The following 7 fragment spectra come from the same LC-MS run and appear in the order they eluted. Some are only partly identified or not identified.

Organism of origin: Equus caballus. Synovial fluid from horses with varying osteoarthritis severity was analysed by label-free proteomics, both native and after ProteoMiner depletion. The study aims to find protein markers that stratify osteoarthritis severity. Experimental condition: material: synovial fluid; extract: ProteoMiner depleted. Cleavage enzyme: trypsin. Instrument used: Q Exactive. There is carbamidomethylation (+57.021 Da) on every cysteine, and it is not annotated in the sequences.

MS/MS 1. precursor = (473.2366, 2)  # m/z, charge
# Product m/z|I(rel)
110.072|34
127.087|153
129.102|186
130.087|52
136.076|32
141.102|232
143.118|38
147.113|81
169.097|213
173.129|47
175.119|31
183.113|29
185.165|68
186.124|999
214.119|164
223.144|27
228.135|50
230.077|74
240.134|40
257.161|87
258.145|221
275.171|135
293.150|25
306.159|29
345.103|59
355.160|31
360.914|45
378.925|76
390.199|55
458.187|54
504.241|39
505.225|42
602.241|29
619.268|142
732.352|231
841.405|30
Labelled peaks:
| m/z | ion |
|---|---|
| 147.113 | y1 +K |
| 275.171 | y2 +Q |
| 390.199 | y3 +D |
| 505.225 | y4 +N[+0.9840] |
| 619.268 | y5 +N |
| 732.352 | y6 +L |
| 214.119 | b2 +NV |
| 129.102 | y1-H2O |
| 130.087 | y1-NH3 |
| 257.161 | y2-H2O |
| 258.145 | y2-NH3 |
| 602.241 | y5-NH3 |
| 186.124 | a2 |
| 228.135 | internal-LN |
| 230.077 | internal-NN[+0.9840] |
| 345.103 | internal-NN[+0.9840]D |
| 458.187 | internal-LNN[+0.9840]D |
Candidates, best first:
* NVLNN[+0.9840]DQK | moderate, 80%
* NVLN[+0.9840]NDQK | very weak, 20%
Organism: Equus caballus | Observed mass: 944.459 Da

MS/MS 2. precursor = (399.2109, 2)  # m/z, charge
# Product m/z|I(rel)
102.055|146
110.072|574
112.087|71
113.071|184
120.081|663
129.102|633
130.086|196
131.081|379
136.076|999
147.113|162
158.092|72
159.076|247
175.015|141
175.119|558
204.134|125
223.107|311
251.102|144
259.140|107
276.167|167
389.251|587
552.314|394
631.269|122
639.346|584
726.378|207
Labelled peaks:
| m/z | ion |
|---|---|
| 175.119 | y1 +R |
| 276.167 | y2 +T |
| 389.251 | y3 +L |
| 552.314 | y4 +Y |
| 639.346 | y5 +S |
| 726.378 | y6 +S |
| 159.076 | b2 +AS |
| 158.092 | y1-NH3 |
| 259.140 | y2-NH3 |
| 131.081 | a2 |
| 223.107 | internal-SY-CO |
| 251.102 | internal-SY |
| 112.087 | imm. R-NH3 |
| 136.076 | imm. Y |
Candidates, best first:
* ASSYLTR | very strong, 99%
Calculated mass: 796.4079 Da | Observed mass: 796.407 Da

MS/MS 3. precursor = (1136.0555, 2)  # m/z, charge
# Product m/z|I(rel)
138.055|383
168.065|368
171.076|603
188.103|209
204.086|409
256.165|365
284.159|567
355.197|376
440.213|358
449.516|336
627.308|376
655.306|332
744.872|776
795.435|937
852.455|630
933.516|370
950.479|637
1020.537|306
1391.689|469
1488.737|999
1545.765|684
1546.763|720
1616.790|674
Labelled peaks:
| m/z | ion |
|---|---|
| 795.435 | y8 |
| 852.455 | y9 +G |
| 1020.537 | y11 +PA |
| 1391.689 | y16 |
| 1488.737 | y17 +P |
| 744.872 | y17 2+ |
| 1545.765 | y18 +G |
| 1616.790 | y19 +A |
| 950.479 | y22 2+ +P[+15.9949]GI |
| 655.306 | b8 |
| 627.308 | a8 |
| 171.076 | internal-P[+15.9949]G |
| 284.159 | internal-P[+15.9949]GI |
| 355.197 | internal-AP[+15.9949]GI |
| 1546.763 | y18 M+1 |
Candidates, best first:
* GEGGAP[+15.9949]GIAGPP[+15.9949]GGSGPAGPP[+15.9949]GPQGVK | very weak, 35%
Observed mass: 2270.096 Da

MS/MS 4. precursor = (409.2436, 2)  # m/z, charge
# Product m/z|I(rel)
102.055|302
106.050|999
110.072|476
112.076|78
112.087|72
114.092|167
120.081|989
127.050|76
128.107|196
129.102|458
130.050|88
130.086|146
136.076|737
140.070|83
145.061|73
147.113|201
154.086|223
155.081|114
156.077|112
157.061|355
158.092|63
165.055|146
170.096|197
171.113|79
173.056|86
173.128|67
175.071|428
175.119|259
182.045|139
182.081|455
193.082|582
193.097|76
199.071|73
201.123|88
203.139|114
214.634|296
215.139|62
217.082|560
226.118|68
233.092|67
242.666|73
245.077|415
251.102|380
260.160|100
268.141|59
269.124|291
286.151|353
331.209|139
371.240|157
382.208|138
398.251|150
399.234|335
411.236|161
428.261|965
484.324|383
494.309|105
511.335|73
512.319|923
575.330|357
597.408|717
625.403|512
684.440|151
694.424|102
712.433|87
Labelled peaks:
| m/z | ion |
|---|---|
| 106.050 | y1 +S |
| 193.082 | y2 +S |
| 286.151 | b2 +ER |
| 399.234 | b3 +I |
| 512.319 | b4 +L |
| 625.403 | b5 +L |
| 712.433 | b6 +S |
| 175.071 | y2-H2O |
| 268.141 | b2-H2O |
| 269.124 | b2-NH3 |
| 382.208 | b3-NH3 |
| 494.309 | b4-H2O |
| 694.424 | b6-H2O |
| 102.055 | a1 |
| 371.240 | a3 |
| 484.324 | a4 |
| 597.408 | a5 |
| 684.440 | a6 |
| 112.087 | imm. R-NH3 |
Candidates, best first:
* ERILLSS | strong, 95%
Calculated mass: 816.4705 Da | Observed mass: 816.473 Da

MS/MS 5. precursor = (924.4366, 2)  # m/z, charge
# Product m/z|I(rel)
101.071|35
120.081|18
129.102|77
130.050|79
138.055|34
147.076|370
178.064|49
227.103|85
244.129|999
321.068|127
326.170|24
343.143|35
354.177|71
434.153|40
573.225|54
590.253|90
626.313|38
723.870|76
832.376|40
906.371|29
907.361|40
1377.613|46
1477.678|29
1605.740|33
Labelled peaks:
| m/z | ion |
|---|---|
| 147.076 | y1 +Q |
| 244.129 | y2 +P |
| 626.313 | b6 |
| 1377.613 | b13 |
| 130.050 | y1-NH3 |
| 227.103 | y2-NH3 |
| 354.177 | y3-H2O |
| 326.170 | internal-PVE |
| 101.071 | imm. Q |
| 120.081 | imm. F |
Candidates, best first:
* DGKPVESGFTTEEVQPQ | strong, 90%
Calculated mass: 1846.8585 Da | Organism: Equus caballus | Observed mass: 1846.859 Da

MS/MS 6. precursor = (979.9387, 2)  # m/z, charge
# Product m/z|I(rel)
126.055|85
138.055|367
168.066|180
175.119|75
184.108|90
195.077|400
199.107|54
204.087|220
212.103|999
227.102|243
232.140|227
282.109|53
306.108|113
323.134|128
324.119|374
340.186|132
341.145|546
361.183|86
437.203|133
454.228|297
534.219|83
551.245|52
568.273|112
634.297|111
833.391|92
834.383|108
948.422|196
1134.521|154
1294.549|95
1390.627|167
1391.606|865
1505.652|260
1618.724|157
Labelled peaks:
| m/z | ion |
|---|---|
| 175.119 | y1 +R |
| 232.140 | y2 +G |
| 361.183 | y3 +E |
| 634.297 | y5 +CI |
| 833.391 | y7 +AQ |
| 948.422 | y8 +N[+0.9840] |
| 1134.521 | y10 +SV |
| 1294.549 | y11 +C |
| 1391.606 | y12 +P |
| 1505.652 | y13 +N |
| 1618.724 | y14 +L |
| 212.103 | b2 +NP |
| 341.145 | b3 +E |
| 454.228 | b4 +L |
| 568.273 | b5 +N |
| 195.077 | b2-NH3 |
| 323.134 | b3-H2O |
| 324.119 | b3-NH3 |
| 437.203 | b4-NH3 |
| 551.245 | b5-NH3 |
| 184.108 | a2 |
| 199.107 | internal-PE-CO |
| 227.102 | internal-PE |
| 340.186 | internal-PEL |
Candidates, best first:
* NPELNPCSVN[+0.9840]AQCIEGR | moderate, 80%
* NPELNPCSVNAQ[+0.9840]CIEGR | very weak, 20%
Organism: Equus caballus | Observed mass: 1957.863 Da

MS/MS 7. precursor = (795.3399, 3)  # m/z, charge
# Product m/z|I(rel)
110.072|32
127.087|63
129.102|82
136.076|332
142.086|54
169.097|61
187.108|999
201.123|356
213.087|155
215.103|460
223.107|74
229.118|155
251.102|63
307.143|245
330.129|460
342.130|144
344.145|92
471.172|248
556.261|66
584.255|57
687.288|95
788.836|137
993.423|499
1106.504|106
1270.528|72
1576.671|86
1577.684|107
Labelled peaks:
| m/z | ion |
|---|---|
| 307.143 | y2 +CK |
| 993.423 | y8 |
| 1106.504 | y9 +L |
| 1576.671 | y13 |
| 788.836 | y13 2+ |
| 215.103 | b2 +DV |
| 330.129 | b3 +D |
| 129.102 | y1-H2O |
| 187.108 | a2 |
| 201.123 | internal-DI-CO |
| 213.087 | internal-PD |
| 223.107 | internal-SY-CO |
| 229.118 | internal-DI |
| 251.102 | internal-SY |
| 342.130 | internal-PDE |
| 344.145 | internal-DID |
| 471.172 | internal-PDEE |
| 584.255 | internal-PDEEL |
| 687.288 | internal-PCSARN[+0.9840] |
| 136.076 | imm. Y |
| 1577.684 | y13 M+1 |
Candidates, best first:
* DVDIDSYPDEELPCSARN[+0.9840]CK | strong, 90%
Calculated mass: 2382.9944 Da | Organism: Equus caballus | Observed mass: 2382.998 Da